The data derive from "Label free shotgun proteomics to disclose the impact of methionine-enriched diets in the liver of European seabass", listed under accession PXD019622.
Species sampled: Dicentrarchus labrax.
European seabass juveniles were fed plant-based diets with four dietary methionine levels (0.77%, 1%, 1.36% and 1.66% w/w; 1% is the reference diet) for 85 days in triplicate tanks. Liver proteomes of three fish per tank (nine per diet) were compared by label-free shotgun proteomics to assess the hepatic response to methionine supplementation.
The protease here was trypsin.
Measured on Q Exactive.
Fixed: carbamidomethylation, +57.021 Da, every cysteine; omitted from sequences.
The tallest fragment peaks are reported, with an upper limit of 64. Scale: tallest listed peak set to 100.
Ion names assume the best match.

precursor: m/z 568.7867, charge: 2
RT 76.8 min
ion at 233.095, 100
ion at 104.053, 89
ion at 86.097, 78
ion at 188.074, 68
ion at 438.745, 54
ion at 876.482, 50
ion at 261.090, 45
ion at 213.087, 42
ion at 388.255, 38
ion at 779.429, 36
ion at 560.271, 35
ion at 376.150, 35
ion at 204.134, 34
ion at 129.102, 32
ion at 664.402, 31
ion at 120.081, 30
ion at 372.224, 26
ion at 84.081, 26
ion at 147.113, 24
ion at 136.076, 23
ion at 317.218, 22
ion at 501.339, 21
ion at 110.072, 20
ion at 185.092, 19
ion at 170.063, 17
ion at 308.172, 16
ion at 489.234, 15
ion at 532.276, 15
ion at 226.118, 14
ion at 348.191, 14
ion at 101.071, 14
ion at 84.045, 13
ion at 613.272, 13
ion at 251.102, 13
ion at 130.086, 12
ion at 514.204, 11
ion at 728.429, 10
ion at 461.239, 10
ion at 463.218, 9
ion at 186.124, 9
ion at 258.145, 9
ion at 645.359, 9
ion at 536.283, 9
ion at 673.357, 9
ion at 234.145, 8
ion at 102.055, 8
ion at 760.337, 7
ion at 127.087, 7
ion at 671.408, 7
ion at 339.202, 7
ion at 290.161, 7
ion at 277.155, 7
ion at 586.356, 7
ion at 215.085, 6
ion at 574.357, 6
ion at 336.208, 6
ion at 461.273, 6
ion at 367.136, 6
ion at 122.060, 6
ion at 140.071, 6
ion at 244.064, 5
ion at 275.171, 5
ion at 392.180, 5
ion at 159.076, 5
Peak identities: 147.113 = y1+, 204.134 = y2+, 317.218 = y3+, 388.255 = y4+, 501.339 = y5+, 664.402 = y6+, 779.429 = y7+, 876.482 = y8+, 438.745 = y8++, 261.090 = b2+, 129.102 = y1-H2O+, 130.086 = y1-NH3+, 186.124 = y2-H2O+, 233.095 = a2+, 560.271 = precursor-NH3++, 185.092 = int. PD-CO, 213.087 = int. PD, 277.155 = int. YL, 348.191 = int. YLA, 376.150 = int. PDY, 392.180 = int. DYL, 461.273 = int. YLAL, 463.218 = int. DYLA, 489.234 = int. PDYL, 673.357 = int. PDYLAL, 84.045 = E-H2O immonium, 84.081 = K-NH3 immonium, 86.097 = L/I immonium, 102.055 = E immonium, 104.053 = M immonium, 136.076 = Y immonium
Sequence: MEPDYLALGK
Probability correct: 99%
Precursor mass error: +0.4 ppm
Bond coverage: 8 of 9
Protein match: Protein disulfide-isomerase A4 (PDIA4, E6ZII6)
Location: 559-568
Precursor neutral mass: 1135.559 Da
Residues the ladder does not order: M1-E2
Likely also present: NDHFVFMTQTLPQK, 3+, precursor 569.28. Ions: 275.171 = y2+, 367.136 = b3+, 372.224 = y3+, 514.204 = b4+, 586.356 = y5+, 613.272 = b5+, 760.337 = b6+